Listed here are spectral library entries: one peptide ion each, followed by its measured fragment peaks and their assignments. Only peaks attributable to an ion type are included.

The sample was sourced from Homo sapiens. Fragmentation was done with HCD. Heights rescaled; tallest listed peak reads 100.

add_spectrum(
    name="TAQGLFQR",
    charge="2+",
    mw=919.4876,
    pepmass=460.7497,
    peaks=[(120.081, 14, "imm. F"), (143.117, 5, "internal-GL-CO"), (145.097, 53, "a2"), (158.092, 2, "y1-NH3"), (171.112, 2, "internal-GL"), (173.092, 27, "b2"), (175.119, 18, "y1"), (186.086, 2, "internal-QG"), (200.102, 5, "internal-AQ"), (276.132, 4, "internal-FQ"), (283.140, 1, "b3-H2O"), (286.149, 9, "y2-NH3"), (299.169, 4, "internal-QGL"), (301.149, 2, "b3"), (303.177, 21, "y2"), (358.172, 1, "b4"), (374.706, 2, "y6 2+"), (433.217, 6, "y3-NH3"), (450.245, 34, "y3"), (563.328, 15, "y4"), (603.324, 1, "y5-NH3"), (620.349, 100, "y5"), (731.382, 27, "y6-NH3"), (748.408, 64, "y6"), (819.442, 9, "y7")]
)
Chance of being right: 99%

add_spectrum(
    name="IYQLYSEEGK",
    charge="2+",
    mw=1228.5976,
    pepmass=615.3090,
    peaks=[(101.071, 24, "imm. Q"), (102.055, 7, "imm. E"), (129.102, 35, "y1-H2O"), (130.086, 9, "y1-NH3"), (136.076, 100, "imm. Y"), (147.113, 23, "y1"), (186.123, 3, "y2-H2O"), (204.134, 23, "y2"), (214.155, 7, "internal-QL-CO"), (242.150, 7, "internal-QL"), (249.159, 71, "a2"), (277.154, 19, "b2"), (292.129, 16, "internal-YQ"), (315.167, 10, "y3-H2O"), (333.176, 14, "y3"), (405.213, 18, "b3"), (444.209, 5, "y4-H2O"), (462.219, 11, "y4"), (468.227, 11, "y8-H2O 2+"), (549.251, 28, "y5"), (712.312, 34, "y6"), (825.399, 31, "y7"), (935.441, 5, "y8-H2O"), (936.430, 20, "y8-NH3"), (953.450, 18, "y8")]
)
Chance of being right: 99%